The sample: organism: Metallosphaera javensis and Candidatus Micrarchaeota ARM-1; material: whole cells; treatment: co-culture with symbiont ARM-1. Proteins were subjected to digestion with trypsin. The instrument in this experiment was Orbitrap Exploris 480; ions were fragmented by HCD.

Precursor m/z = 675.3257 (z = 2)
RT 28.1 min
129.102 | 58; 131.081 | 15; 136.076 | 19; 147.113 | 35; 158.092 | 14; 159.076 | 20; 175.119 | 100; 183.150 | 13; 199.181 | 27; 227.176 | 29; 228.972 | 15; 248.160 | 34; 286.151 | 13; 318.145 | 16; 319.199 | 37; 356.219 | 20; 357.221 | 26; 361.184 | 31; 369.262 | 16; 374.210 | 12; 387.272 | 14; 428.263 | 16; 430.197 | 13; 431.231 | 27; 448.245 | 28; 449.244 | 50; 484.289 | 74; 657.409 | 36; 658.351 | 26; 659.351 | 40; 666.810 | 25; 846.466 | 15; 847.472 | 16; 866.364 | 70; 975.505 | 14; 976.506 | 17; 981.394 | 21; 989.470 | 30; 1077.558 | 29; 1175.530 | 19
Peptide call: RVIN[Deamidated]GGEFDADR
Reliability: leaning
Assigned peaks:
175.119: y1
361.184: y3
866.364: y8
981.394: y9
369.262: b3
484.289: b4
989.470: b9
1175.530: b11
158.092: y1-NH3
666.810: precursor-NH3^2+